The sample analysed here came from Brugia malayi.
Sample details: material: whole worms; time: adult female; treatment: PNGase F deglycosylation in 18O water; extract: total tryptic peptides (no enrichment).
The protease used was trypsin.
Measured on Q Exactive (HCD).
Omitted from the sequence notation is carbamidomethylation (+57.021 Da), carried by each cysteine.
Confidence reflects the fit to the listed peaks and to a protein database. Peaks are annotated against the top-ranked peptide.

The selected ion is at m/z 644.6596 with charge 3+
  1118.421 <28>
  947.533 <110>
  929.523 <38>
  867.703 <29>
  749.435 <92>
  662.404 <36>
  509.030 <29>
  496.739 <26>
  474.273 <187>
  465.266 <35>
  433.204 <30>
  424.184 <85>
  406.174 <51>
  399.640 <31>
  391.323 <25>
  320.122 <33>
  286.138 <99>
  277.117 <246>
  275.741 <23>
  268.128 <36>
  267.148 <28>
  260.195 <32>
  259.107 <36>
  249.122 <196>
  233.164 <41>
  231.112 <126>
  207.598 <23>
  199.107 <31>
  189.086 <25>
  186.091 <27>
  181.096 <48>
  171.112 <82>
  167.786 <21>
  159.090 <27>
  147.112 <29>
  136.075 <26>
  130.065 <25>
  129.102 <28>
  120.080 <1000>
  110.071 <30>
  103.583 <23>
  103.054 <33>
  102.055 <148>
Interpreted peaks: y1 +K (147.112); y2 +I (260.195); y6 (662.404); y7 +S (749.435); y9 +PT (947.533); y9²⁺ (474.273); b2 +EF (277.117); b3 +F (424.184); y1-H2O (129.102); y9-H2O (929.523); y9-H2O²⁺ (465.266); b2-H2O (259.107); b3-H2O (406.174); a1 (102.055); a2 (249.122); internal-LG (171.112); internal-PT-H2O (181.096); internal-TS (189.086); internal-PT (199.107); internal-LGD (286.138); internal-GDF (320.122); internal-FLGD (433.204); F immonium (120.080)
Best candidate: EFFLGDFEPTSTTTVIK
Reliability: fairly confident, 90%
Intensity explained: 80%; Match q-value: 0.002; From protein: BMA-SPR-2 (Bma-spr-2, A0A0H5SBS3); Species: Brugia malayi; Observed mass: 1930.957 Da; Order not fixed by the main ion series: E1-F2, L4-E8, P9-T10, T12-V15